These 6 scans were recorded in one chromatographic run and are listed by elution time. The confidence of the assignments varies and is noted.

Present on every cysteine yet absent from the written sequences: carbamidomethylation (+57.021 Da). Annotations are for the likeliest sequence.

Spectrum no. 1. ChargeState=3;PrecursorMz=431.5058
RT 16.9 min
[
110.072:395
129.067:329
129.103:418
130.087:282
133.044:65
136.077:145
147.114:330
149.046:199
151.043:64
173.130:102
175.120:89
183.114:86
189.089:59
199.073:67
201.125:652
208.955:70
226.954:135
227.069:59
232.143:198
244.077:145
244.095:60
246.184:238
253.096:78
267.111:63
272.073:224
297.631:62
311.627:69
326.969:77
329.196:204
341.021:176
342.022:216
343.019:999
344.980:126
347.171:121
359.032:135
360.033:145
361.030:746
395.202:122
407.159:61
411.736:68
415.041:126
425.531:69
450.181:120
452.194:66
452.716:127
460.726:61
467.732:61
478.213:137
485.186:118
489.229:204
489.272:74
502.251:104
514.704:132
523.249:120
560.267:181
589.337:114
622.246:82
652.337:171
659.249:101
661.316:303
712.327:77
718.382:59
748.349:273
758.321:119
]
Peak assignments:
175.120 y1
232.143 y2
347.171 y3
478.213 y4
452.194 b4
110.072 immonium H
Candidate: GQHEM(+15.99)SEMDGR
Confidence: high
Chemical formula: C48H77N17O21S2 | Error: +2.7 ppm | Neutral mass: 1291.496 Da
Looks chimeric with: LSTACPGR, charge 2, m/z 431.22; its peaks: b2 201.125, y3 329.196, y4 489.229, y5 560.267, y6 661.316, y7 748.349

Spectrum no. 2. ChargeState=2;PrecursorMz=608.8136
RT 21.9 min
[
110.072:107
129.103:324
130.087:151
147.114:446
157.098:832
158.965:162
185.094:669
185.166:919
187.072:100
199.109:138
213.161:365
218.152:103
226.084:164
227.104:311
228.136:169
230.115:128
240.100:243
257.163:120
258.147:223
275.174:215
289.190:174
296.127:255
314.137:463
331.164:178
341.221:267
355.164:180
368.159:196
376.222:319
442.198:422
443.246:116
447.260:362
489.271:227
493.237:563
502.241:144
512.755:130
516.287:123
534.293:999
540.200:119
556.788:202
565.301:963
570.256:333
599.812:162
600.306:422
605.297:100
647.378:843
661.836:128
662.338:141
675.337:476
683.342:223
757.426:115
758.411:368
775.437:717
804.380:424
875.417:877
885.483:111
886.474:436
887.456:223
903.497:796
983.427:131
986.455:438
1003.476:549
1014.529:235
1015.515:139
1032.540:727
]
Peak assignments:
147.114 y1
275.174 y2
376.222 y3
447.260 y4
534.293 y5
647.378 y6
775.437 y7
903.497 y8
1032.540 y9
565.301 y10++
185.094 b2
314.137 b3
442.198 b4
570.256 b5
683.342 b6
129.103 y1-H2O
130.087 y1-NH3
257.163 y2-H2O
258.147 y2-NH3
516.287 y5-H2O
757.426 y7-H2O
758.411 y7-NH3
885.483 y8-H2O
886.474 y8-NH3
443.246 y8-H2O++
1014.529 y9-H2O
1015.515 y9-NH3
556.788 y10-NH3++
296.127 b3-H2O
157.098 a2
599.812 parent-H2O++
600.306 parent-NH3++
199.109 internal PE-CO
227.104 internal PE
230.115 internal TQ
355.164 internal PEQ
Candidate: SPEQQLSATQK
Confidence: very high
Chemical formula: C50H85N15O20 | Error: +2.6 ppm | Neutral mass: 1215.613 Da
Looks chimeric with: IVQAEGEAEAAK, charge 2, m/z 608.32; its peaks: b2 213.161, y2 218.152, y3 289.190, b3 341.221, y5 489.271, y7 675.337, y8 804.380, y9 875.417, y10 1003.476

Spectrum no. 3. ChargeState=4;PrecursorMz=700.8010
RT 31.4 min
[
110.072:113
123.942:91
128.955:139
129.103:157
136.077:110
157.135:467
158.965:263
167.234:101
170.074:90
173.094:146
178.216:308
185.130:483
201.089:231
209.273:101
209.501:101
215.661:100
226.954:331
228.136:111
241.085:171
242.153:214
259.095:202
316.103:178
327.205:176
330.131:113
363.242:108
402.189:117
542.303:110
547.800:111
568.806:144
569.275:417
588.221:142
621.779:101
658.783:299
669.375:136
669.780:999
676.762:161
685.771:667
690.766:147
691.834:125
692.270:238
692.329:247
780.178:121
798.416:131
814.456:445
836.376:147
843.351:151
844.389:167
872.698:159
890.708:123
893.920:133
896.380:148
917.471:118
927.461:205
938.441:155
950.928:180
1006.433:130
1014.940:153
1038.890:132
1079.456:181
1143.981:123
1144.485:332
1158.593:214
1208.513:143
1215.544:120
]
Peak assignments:
669.375 y7
798.416 y8
927.461 y9
1014.940 y18++
1079.456 y19++
1143.981 y20++
1208.513 y21++
872.698 y23+++
896.380 y24+++
185.130 b2
129.103 y1-H2O
1006.433 y18-NH3++
157.135 a2
330.131 internal AEE
110.072 immonium H
136.077 immonium Y
1144.485 y20++ M+1
Candidate: IAAEEEEENDGHYQEEEEGGAHSLK
Confidence: high
Chemical formula: C115H170N32O50 | Error: +0.2 ppm | Neutral mass: 2799.175 Da

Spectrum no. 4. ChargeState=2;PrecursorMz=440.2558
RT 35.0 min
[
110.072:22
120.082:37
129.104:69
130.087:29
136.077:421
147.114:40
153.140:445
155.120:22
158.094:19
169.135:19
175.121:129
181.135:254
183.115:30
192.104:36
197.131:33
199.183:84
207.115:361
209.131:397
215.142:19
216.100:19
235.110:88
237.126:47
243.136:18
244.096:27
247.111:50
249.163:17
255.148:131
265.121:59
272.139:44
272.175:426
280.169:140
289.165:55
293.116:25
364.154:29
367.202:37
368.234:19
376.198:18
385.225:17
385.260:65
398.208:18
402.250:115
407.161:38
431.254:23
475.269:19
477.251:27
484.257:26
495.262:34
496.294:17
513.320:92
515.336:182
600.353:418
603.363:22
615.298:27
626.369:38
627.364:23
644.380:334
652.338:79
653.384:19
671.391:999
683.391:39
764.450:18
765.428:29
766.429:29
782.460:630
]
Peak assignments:
175.121 y1
272.175 y2
683.391 y7
197.131 b2
158.094 y1-NH3
255.148 y2-NH3
169.135 a2
431.254 parent-H2O++
Candidate: VPAATPAPR
Confidence: low
Alternative assignments: PPNSVLPR (very low)
The fragments do not clearly separate these candidates.
Neutral mass: 878.497 Da

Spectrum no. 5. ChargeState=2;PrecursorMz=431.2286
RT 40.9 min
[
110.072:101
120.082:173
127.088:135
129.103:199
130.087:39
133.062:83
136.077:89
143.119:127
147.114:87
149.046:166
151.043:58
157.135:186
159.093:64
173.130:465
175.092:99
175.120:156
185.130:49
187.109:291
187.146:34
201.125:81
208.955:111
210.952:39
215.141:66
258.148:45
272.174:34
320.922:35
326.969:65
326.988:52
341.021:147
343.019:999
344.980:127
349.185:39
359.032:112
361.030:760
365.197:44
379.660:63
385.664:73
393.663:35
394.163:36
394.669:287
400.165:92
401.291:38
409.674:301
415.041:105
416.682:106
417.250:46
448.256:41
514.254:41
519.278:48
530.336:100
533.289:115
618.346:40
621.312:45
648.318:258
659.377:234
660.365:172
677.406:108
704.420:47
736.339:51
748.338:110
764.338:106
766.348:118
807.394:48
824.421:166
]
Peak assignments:
175.120 y1
401.291 y3
530.336 y4
659.377 y5
175.092 a2
Candidate: AMEEILR
Confidence: high
Chemical formula: C36H64N10O12S | Error: +0.1 ppm | Neutral mass: 860.443 Da

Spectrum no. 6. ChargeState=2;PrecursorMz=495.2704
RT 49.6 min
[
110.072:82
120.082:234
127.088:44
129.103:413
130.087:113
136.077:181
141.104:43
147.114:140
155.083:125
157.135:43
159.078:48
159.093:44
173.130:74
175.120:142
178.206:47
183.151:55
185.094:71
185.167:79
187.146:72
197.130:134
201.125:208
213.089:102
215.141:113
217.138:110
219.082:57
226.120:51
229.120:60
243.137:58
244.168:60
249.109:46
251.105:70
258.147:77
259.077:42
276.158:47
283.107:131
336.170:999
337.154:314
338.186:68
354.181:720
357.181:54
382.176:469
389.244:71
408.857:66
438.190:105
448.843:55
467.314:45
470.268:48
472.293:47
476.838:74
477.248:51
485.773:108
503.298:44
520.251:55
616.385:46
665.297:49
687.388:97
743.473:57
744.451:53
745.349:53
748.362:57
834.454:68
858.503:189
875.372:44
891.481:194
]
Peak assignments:
147.114 y1
276.158 y2
389.244 y3
743.473 y6
858.503 y7
129.103 y1-H2O
130.087 y1-NH3
258.147 y2-H2O
219.082 a2
Candidate: MDQLLLEK
Confidence: high
Chemical formula: C43H76N10O14S | Error: -0.1 ppm | Neutral mass: 988.526 Da

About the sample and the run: The sample under study is from Homo sapiens. Immunoprecipitation from HEK293T cells, digested peptides analyzed on Orbitrap Fusion Lumos with Easy nLC, C18 50 cm column, 90 min gradient, HCD fragmentation. The sample: strain: HEK293T; material: cells. Peptides were generated by digestion with trypsin. The data come from Orbitrap Fusion Lumos.